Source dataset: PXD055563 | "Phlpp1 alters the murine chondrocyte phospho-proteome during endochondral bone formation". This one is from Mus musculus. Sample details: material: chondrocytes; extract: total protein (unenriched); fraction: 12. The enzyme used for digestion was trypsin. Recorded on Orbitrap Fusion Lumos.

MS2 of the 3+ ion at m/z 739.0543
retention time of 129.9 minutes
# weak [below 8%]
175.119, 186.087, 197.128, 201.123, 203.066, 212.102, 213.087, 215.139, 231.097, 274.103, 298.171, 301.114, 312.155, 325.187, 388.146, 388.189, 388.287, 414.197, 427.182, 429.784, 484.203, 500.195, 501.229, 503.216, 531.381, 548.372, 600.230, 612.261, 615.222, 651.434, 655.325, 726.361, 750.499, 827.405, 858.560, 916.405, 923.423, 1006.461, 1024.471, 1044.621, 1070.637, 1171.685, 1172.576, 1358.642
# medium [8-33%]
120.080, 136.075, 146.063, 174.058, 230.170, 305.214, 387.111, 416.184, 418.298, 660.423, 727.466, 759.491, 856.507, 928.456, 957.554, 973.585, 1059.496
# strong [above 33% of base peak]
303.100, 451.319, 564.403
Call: [Acetyl]-MELSDANLQTLTEYLK[TMTpro] (confidence 99%)
Residues whose order the peaks leave open: D5-L8
Fragment ions:
* 136.075 = immonium Y
* 146.063 = a1
* 174.058 = b1
* 186.087 = int. AN
* 197.128 = int. TL-H2O
* 201.123 = int. LS
* 203.066 = int. SD
* 213.087 = int. TE-H2O
* 215.139 = int. TL
* 231.097 = int. TE
* 274.103 = int. SDA
* 301.114 = int. DAN
* 303.100 = b2
* 305.214 = tag ion
* 388.146 = int. SDAN
* 388.189 = a3
* 414.197 = int. DANL
* 416.184 = b3
* 451.319 = y1
* 503.216 = b4
* 564.403 = y2
* 600.230 = b5-H2O
* 727.466 = y3
* 856.507 = y4
* 916.405 = b8
* 957.554 = y5
* 1070.637 = y6
* 1171.685 = y7